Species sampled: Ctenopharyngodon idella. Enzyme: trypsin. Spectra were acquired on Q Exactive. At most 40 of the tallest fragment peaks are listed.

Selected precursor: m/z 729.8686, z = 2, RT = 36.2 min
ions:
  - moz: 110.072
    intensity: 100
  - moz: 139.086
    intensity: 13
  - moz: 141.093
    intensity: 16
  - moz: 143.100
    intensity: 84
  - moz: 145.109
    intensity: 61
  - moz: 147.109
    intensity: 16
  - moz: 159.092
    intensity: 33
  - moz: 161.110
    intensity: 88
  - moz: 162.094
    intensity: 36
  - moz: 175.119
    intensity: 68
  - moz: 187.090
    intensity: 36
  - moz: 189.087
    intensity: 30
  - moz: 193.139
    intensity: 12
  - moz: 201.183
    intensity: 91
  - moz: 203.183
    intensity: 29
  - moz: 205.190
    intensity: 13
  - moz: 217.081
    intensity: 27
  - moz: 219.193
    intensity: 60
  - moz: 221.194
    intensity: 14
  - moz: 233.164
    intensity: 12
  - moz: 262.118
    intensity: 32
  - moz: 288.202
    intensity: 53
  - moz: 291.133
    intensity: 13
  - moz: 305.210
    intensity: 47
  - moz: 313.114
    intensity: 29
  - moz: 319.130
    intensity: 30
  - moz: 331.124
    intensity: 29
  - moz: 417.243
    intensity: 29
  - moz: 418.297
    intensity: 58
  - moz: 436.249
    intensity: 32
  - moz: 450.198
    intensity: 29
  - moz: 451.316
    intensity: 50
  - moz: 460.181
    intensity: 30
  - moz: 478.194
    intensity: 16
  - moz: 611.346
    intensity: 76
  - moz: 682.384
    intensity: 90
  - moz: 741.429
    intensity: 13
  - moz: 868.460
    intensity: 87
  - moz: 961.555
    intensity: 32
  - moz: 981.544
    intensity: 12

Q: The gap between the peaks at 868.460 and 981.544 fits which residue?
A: Observed difference: 113.084. Matching residue: leucine or isoleucine (L/I). Residue mass: 113.084.

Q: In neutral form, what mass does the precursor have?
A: In daltons, 1457.723, from (m/z − 1.00728) × 2.

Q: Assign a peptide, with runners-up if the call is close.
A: SEGGFIWAC[+57.0215]K[+304.2054] (very high, 99%)

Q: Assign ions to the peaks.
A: y1 = 451.316; y2 = 611.346; y3 = 682.384; y4 = 868.460; y5 = 981.544; b2 = 217.081; b4 = 331.124; b5 = 478.194; b4-H2O = 313.114; b5-H2O = 460.181; a2 = 189.087; a5 = 450.198; internal GGF = 262.118; immonium W = 159.092; tag ion = 305.210